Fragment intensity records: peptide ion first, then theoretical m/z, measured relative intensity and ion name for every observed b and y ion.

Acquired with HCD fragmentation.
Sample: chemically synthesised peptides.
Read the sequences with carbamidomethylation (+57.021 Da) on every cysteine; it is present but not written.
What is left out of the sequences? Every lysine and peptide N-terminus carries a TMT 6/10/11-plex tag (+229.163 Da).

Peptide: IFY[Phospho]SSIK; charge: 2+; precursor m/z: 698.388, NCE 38
343.254	95 b1
376.276	100 y1
489.360	23 y2
490.323	39 b2
527.265	2 y6++
576.392	23 y3
663.424	37 y4
733.352	21 b3
820.384	11 b4
906.453	18 y5
907.416	17 b5
1020.500	9 b6
1053.522	43 y6

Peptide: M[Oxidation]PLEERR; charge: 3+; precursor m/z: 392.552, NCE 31
166.114	44 y2++
175.119	31 y1
230.635	100 y3++
295.156	2 y4++
331.220	5 y2
377.206	25 b1
400.225	31 y6++
460.263	5 y3
501.268	2 b6++
587.342	1 b3
589.305	4 y4
702.389	1 y5
716.385	3 b4
799.442	4 y6
845.428	1 b5

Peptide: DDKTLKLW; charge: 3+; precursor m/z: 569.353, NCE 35
205.097	5 y1
318.181	5 y2
345.197	31 b1
409.245	17 b3++
459.768	16 b4++
460.224	69 b2
516.310	25 b5++
623.918	100 y6++
675.439	16 y3
681.431	47 y7++
694.939	10 b6++
788.523	12 y4
889.571	7 y5

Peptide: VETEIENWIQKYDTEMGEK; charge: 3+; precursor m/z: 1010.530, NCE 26
329.239	33 b1
376.276	67 y1
458.281	33 b2
562.340	33 y3
688.371	17 b4
693.380	17 y4
779.913	17 y9++
801.456	17 b5
843.942	33 y10++
900.484	33 y11++
915.014	50 b11++
923.471	67 y6
930.498	33 b6
996.546	33 b12++
1038.497	33 y7
1044.541	17 b7
1050.545	17 y13++
1054.059	100 b13++
1169.104	33 b15++
1171.609	17 y15++
1201.561	33 y8
1230.620	17 b8
1286.654	17 y17++
1327.657	33 b18++
1351.175	50 y18++

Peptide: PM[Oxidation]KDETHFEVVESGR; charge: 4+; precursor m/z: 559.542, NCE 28
175.119	4 y1
232.140	2 y2
274.145	2 y5++
319.172	15 y3
416.262	1 b3++
438.569	33 b7+++
448.215	24 y4
461.735	5 y8++
473.775	8 b4++
487.592	21 b8+++
530.265	13 y9++
530.606	100 b9+++
538.297	33 b5++
547.283	47 y5
563.629	43 b10+++
580.788	17 y10++
587.970	1 y13+++
588.820	30 b6++
596.652	5 b11+++
639.666	4 b12+++
645.310	3 y11++
646.352	36 y6
657.350	47 b7++
730.884	2 b8++
775.394	28 y7
795.405	4 b9++
844.940	2 b10++
922.463	14 y8

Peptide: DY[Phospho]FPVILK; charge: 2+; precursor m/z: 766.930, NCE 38
345.197	65 b1
376.276	100 y1
399.786	1 y5++
489.360	82 y2
588.227	52 b2
602.444	66 y3
701.512	10 y4
735.295	76 b3
798.565	86 y5
832.348	14 b4
931.416	50 b5
945.633	14 y6
1044.500	31 b6
1157.584	16 b7
1188.663	7 y7

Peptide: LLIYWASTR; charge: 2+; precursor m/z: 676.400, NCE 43
175.119	68 y1
276.167	11 y2
343.254	100 b1
363.199	8 y3
434.236	13 y4
456.338	95 b2
569.422	92 b3
620.315	17 y5
732.486	75 b4
783.378	30 y6
896.462	24 y7
918.565	12 b5
989.602	7 b6
1009.547	33 y8

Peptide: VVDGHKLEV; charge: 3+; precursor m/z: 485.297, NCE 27
360.213	14 y3
369.211	64 b5++
427.768	14 y5++
456.279	95 y6++
543.334	100 b3
547.840	86 b6++
600.355	36 b4
604.382	23 b7++
668.903	9 b8++
717.471	32 y4

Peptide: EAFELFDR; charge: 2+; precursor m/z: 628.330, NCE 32
175.119	100 y1
290.146	4 y2
359.213	22 b1
430.250	14 b2
437.214	3 y3
550.298	28 y4
577.318	15 b3
679.341	5 y5
706.361	61 b4
819.445	41 b5
826.409	8 y6
897.446	22 y7
966.513	12 b6
1081.540	51 b7

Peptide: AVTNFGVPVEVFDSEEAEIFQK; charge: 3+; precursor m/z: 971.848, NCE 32
301.207	1 b1
376.276	33 y1
400.276	4 b2
501.323	2 b3
504.334	24 y2
615.366	8 b4
651.403	47 y3
762.435	7 b5
764.487	20 y4
819.456	28 b6
893.529	17 y5
918.525	100 b7
964.567	13 y6
1093.609	10 y7
1114.646	7 b9
1222.652	4 y8
1243.688	8 b10
1309.684	4 y9
1342.757	8 b11
1424.711	5 y10
1571.779	5 y11
1691.884	2 b14

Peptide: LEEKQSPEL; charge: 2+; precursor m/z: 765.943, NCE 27
343.254	17 b1
358.197	25 y3
445.229	7 y4
472.297	15 b2
479.802	8 b4++
543.832	25 b5++
587.348	83 b6++
601.339	10 b3
635.874	3 b7++
700.395	100 b8++
930.546	8 y6
958.597	2 b4
1059.588	6 y7
1086.656	4 b5
1173.688	10 b6
1188.631	8 y8

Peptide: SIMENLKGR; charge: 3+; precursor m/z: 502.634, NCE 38
175.119	76 y1
232.140	19 y2
295.203	9 y3++
317.202	50 b1
351.745	21 y4++
408.766	87 y5++
430.286	100 b2
473.288	8 y6++
538.808	45 y7++
561.327	79 b3
589.398	11 y3
595.350	32 y8++
637.881	61 b7++
666.391	77 b8++
690.369	79 b4
804.412	45 b5
816.525	8 y5
917.496	14 b6
945.568	11 y6
1076.608	12 y7

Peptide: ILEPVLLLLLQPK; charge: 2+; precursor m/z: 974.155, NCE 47
343.254	100 b1
376.276	33 y1
456.338	59 b2
473.328	75 y2
585.381	84 b3
601.387	2 y3
682.434	20 b4
714.471	3 y4
781.502	49 b5
827.555	2 y5
894.586	40 b6
940.639	1 y6
1007.670	18 b7
1120.754	5 b8